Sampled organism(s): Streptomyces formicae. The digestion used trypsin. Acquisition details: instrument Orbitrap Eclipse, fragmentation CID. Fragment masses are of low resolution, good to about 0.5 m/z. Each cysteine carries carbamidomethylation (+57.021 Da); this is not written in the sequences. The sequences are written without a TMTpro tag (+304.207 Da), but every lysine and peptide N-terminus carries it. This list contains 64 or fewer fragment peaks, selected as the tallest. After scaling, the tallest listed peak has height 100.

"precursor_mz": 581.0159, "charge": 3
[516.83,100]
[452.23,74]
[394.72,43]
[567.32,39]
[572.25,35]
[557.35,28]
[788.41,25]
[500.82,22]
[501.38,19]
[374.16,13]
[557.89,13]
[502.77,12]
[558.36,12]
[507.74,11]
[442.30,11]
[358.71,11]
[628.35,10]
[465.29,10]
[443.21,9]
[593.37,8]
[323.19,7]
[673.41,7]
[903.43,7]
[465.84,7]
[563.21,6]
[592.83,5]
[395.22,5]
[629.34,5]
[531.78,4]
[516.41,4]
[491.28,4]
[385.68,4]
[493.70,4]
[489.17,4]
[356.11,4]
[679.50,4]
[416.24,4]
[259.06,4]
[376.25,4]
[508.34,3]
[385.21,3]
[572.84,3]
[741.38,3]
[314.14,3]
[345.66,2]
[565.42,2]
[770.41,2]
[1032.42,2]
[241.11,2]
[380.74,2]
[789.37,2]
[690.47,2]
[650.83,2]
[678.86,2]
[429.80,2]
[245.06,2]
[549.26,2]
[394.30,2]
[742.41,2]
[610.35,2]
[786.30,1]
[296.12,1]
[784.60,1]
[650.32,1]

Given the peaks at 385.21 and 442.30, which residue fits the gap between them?
Between the peaks lies a gap of 57.09, matching glycine (G), for which the residue mass is 57.02.

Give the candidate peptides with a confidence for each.
FLPPVAALADGPIR, probability 99%

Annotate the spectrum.
y3 385.21, y4 442.30, b1 452.23, b6 2+ 465.29, b7 2+ 500.82, y5 557.35, b2 565.42, b9 2+ 593.37, y6 628.35, y6 13C 629.34